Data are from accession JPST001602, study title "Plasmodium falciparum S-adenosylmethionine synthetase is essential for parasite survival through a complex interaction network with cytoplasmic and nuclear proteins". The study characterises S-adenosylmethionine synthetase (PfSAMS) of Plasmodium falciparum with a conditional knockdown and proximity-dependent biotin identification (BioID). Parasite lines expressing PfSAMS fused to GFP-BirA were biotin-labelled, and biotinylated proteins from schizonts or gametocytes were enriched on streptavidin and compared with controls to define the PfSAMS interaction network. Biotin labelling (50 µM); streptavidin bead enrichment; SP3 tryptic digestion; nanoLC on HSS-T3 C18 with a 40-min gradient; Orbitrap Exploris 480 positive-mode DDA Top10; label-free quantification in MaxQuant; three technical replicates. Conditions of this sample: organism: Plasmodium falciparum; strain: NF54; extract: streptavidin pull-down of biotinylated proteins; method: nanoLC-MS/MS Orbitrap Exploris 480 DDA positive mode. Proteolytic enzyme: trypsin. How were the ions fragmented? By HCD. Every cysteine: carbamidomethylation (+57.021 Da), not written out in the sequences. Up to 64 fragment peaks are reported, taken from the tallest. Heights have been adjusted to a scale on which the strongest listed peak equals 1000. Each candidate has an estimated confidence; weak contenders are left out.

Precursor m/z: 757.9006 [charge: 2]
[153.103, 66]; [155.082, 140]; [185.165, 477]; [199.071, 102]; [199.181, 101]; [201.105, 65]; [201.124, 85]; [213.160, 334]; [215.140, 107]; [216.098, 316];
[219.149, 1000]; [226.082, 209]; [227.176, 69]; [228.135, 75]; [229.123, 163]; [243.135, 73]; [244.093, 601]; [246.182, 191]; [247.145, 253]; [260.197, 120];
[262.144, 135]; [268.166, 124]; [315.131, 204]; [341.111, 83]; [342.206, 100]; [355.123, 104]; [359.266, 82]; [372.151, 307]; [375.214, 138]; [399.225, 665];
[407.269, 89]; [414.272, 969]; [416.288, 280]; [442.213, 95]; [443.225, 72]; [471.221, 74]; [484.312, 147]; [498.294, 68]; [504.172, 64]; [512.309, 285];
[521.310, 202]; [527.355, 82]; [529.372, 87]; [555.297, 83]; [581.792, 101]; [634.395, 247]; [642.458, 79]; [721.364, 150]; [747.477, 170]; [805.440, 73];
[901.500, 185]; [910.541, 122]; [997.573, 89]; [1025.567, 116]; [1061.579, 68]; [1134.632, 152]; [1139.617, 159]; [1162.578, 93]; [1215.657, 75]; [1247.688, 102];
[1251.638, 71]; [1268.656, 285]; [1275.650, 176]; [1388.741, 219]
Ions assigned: 260.197 is y(2), 407.269 is y(3), 521.310 is y(4), 634.395 is y(5), 747.477 is y(6), 910.541 is y(7), 1025.567 is y(8), 1139.617 is y(9), 1268.656 is y(10), 247.145 is b(2), 1251.638 is y(10)-NH3, 219.149 is a(2)
ID: FVENDYIINFIK (prob. 99%)
Formula: C73H107N15O20; Error: +3.3 ppm; Intensity explained: 24%; Bonds covered: 9 of 11; Residues whose order the peaks leave open: F1-V2, I11-K12
Probably co-isolated: NEAGVPMVNLLHNENIIPGIK, charge 3, m/z 758.08; its peaks: 244.093 is b(2), 315.131 is b(3), 372.151 is b(4), 414.272 is y(4), 471.221 is b(5), 527.355 is y(5), 997.573 is y(9), 1134.632 is y(10), 1275.650 is b(12)